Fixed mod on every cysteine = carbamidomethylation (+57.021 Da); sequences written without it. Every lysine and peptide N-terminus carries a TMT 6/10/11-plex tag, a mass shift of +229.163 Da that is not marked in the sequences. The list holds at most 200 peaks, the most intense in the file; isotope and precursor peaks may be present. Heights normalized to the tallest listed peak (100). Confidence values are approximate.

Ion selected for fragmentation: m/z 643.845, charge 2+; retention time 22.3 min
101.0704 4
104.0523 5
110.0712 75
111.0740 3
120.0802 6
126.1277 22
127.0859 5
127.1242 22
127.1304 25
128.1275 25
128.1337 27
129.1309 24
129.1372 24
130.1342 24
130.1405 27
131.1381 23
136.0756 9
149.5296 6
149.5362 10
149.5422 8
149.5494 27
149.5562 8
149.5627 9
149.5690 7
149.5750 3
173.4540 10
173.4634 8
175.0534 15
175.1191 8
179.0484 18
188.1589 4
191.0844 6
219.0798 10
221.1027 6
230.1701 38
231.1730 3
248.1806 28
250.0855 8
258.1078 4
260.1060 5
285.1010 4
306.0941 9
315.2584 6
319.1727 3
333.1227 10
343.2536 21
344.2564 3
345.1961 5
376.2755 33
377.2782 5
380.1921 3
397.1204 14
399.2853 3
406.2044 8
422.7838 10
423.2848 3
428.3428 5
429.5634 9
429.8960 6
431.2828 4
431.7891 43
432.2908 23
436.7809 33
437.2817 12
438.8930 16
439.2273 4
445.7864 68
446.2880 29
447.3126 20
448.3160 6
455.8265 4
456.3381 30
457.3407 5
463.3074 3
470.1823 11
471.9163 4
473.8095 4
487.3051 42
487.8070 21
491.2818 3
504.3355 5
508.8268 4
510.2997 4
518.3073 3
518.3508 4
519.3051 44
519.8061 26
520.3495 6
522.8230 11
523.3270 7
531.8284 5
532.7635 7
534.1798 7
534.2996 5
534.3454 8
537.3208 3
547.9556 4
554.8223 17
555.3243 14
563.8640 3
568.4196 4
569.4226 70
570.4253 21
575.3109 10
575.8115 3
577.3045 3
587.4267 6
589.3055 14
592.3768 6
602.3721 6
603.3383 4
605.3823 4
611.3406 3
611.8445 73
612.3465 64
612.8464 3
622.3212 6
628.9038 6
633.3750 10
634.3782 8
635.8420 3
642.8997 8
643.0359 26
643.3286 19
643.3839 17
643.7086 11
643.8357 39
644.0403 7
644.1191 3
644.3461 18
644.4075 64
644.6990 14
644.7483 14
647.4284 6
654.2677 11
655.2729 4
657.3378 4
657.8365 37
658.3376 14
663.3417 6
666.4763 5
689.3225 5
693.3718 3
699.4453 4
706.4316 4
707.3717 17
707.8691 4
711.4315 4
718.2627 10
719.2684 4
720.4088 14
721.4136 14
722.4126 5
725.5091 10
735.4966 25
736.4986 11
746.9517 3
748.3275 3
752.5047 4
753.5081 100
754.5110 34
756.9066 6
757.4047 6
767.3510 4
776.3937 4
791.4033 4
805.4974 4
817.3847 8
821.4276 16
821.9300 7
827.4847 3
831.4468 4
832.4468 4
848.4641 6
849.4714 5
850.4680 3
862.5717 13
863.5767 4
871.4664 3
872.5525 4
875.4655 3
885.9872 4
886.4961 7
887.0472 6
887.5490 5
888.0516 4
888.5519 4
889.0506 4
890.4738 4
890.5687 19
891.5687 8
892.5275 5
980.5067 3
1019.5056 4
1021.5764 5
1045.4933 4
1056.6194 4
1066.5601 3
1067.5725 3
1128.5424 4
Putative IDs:
1. LILPSHM[Oxidation]AC	almost certain
Modified residues: oxidation on M7 | Chemical formula: C53[13C]4H96N13[15N]O15S2 | Theoretical neutral mass: 1285.6726 Da | Explained intensity: 51% | Bond coverage: 8 of 8 | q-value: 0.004 | Peptide ends: one end was not made by the enzyme | Residues whose order the peaks leave open: none
Peak annotations: 179.05 [y1]; 250.09 [y2]; 397.12 [y3]; 534.18 [y4]; 718.26 [y6]; 343.25 [b1]; 456.34 [b2]; 569.42 [b3]; 666.48 [b4]; 753.51 [b5]; 890.57 [b6]; 445.79 [b6++]; 519.31 [b7++]; 554.82 [b8++]; 333.12 [y3-CH4SO]; 470.18 [y4-CH4SO]; 654.27 [y6-CH4SO]; 767.35 [y7-CH4SO]; 735.50 [b5-H2O]; 872.55 [b6-H2O]; 436.78 [b6-H2O++]; 510.30 [b7-H2O++]; 315.26 [a1]; 428.34 [a2]; 725.51 [a5]; 862.57 [a6]; 611.84 [prec-CH4SO++]; 191.08 [int. M[Oxidation]A-CO]; 219.08 [int. M[Oxidation]A]; 285.10 [int. HM[Oxidation]]; 104.05 [Imm-M]; 110.07 [Imm-H]; 230.17 [intact tag]; 126.13 [tag reporter]; 127.12 [tag reporter]; 127.13 [tag reporter]; 128.13 [tag reporter]; 128.13 [tag reporter]; 129.13 [tag reporter]; 129.14 [tag reporter]; 130.13 [tag reporter]; 130.14 [tag reporter]; 131.14 [tag reporter]; 111.07 [Imm-H 13C]; 231.17 [intact tag 13C]; 344.26 [b1 13C]; 437.28 [b6-H2O++ 13C]; 446.29 [b6++ 13C]; 457.34 [b2 13C]; 519.81 [b7++ 13C]; 555.32 [b8++ 13C]; 570.43 [b3 13C]; 612.35 [prec-CH4SO++ 13C]; 612.85 [prec-CH4SO++ 13C2]; 655.27 [y6-CH4SO 13C]; 719.27 [y6 13C]; 736.50 [b5-H2O 13C]; 754.51 [b5 13C]; 863.58 [a6 13C]; 891.57 [b6 13C]

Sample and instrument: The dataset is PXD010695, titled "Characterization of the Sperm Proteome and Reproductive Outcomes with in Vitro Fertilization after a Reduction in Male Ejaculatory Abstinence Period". Sample origin: Homo sapiens. Sample conditions: material: sperm from semen; clinical group: normal. The proteins underwent trypsin digestion. Mass spectrometer Orbitrap Fusion, fragmentation HCD.